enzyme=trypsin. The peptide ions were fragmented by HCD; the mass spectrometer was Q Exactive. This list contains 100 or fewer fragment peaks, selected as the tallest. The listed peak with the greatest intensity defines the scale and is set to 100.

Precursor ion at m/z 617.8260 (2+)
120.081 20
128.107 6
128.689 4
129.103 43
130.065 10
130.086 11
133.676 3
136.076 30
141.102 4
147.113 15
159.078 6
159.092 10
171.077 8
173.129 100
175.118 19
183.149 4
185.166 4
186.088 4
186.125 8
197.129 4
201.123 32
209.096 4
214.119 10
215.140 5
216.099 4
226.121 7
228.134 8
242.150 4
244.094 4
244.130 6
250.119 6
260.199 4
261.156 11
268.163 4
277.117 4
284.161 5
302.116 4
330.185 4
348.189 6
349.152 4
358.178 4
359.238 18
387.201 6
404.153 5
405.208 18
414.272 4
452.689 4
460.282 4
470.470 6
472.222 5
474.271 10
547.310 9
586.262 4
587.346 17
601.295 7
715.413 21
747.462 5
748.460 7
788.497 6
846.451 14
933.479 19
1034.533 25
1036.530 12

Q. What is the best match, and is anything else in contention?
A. {"SLTSMQLDALR": 0.99}

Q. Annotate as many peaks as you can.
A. 173.129 [a2], 175.118 [y1], 197.129 [LT-H2O internal], 201.123 [b2], 215.140 [LT internal], 242.150 [QL internal], 284.161 [b3-H2O], 359.238 [y3], 474.271 [y4], 587.346 [y5], 715.413 [y6], 846.451 [y7], 933.479 [y8], 1034.533 [y9]